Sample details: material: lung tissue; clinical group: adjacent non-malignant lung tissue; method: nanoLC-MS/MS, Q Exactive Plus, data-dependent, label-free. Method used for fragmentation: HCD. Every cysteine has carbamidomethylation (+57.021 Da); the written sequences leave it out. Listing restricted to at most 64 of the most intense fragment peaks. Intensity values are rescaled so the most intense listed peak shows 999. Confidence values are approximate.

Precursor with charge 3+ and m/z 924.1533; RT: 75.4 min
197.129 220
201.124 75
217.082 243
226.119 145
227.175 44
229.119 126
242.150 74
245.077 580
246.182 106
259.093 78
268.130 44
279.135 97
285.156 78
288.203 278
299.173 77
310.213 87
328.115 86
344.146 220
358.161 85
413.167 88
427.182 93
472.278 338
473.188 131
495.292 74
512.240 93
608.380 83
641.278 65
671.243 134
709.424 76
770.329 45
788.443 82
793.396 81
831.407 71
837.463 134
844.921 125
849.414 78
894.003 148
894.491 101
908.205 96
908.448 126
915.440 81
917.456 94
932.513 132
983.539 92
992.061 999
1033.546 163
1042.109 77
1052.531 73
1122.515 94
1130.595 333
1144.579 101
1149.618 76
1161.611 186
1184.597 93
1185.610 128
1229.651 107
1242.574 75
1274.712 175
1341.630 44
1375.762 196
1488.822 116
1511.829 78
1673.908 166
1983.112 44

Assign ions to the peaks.
472.278  y4
788.443  y7 +STK
932.513  y9 +GS
1033.546  y10 +T
1161.611  y11 +Q
1274.712  y12 +I
1375.762  y13 +T
1488.822  y14 +L
1673.908  y16 +GQ
837.463  y16 2+
894.003  y17 2+ +I
1983.112  y19 +PV
992.061  y19 2+
1149.618  y22 2+ +ESV
245.077  b2 +DE
344.146  b3 +V
473.188  b4 +E
1144.579  y11-NH3
983.539  y19-NH3 2+
671.243  b6-H2O
770.329  b7-H2O
217.082  a2
197.129  internal-VP
201.124  internal-EV-CO
229.119  internal-EV
242.150  internal-QL
259.093  internal-EE
299.173  internal-IGQ
310.213  internal-PVI
358.161  internal-EVE
495.292  internal-PVIGQ
608.380  internal-PVIGQL

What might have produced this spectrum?
DEVEESVPVIGQLTIQTGSSTKPVEK - 99%

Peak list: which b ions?
b2, b3 and b4.